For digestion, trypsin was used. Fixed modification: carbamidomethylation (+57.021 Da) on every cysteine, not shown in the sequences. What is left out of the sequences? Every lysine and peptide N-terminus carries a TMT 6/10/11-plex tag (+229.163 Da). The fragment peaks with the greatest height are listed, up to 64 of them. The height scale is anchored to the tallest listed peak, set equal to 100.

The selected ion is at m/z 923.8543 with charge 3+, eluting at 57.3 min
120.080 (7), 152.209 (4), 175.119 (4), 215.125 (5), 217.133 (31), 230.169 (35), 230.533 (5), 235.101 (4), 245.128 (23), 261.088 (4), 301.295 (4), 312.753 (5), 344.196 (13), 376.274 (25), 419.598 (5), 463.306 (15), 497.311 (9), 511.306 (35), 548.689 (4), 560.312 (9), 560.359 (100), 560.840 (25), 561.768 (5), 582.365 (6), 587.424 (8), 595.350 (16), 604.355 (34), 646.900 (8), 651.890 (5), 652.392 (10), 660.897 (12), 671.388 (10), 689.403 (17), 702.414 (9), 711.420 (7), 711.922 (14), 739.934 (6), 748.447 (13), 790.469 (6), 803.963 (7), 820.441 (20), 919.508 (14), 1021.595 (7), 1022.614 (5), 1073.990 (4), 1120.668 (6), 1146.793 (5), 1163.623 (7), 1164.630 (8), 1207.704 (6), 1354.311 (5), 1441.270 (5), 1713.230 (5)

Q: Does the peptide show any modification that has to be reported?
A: None to report.

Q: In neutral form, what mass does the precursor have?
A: Take the m/z, subtract 1.00728, multiply what remains by 3, and you get 2768.541 Da.

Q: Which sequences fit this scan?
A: KFTGEVSLTGQPFVMEPSK (secure, 99%)

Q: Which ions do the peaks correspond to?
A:
m/z 120.080: imm F
m/z 217.133: internal PF-CO
m/z 230.169: tag ion
m/z 245.128: internal PF
m/z 261.088: internal ME
m/z 344.196: internal PFV
m/z 376.274: y(1)
m/z 463.306: y(2)
m/z 511.306: b(5)++
m/z 560.359: y(3)
m/z 560.840: b(6)++
m/z 587.424: b(1)
m/z 595.350: b(7)-H2O++
m/z 604.355: b(7)++
m/z 651.890: b(8)-H2O++
m/z 660.897: b(8)++
m/z 671.388: y(4)-H2O
m/z 689.403: y(4)
m/z 702.414: b(9)-H2O++
m/z 711.420: b(9)++
m/z 739.934: b(10)++
m/z 803.963: b(11)++
m/z 820.441: y(5)
m/z 919.508: y(6)
m/z 1021.595: b(5)
m/z 1120.668: b(6)
m/z 1163.623: y(8)
m/z 1164.630: y(8) iso1
m/z 1207.704: b(7)

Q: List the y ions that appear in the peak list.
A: y1, y2, y3, y4, y5, y6 and y8.

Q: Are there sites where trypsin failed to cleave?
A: 1, namely after K1.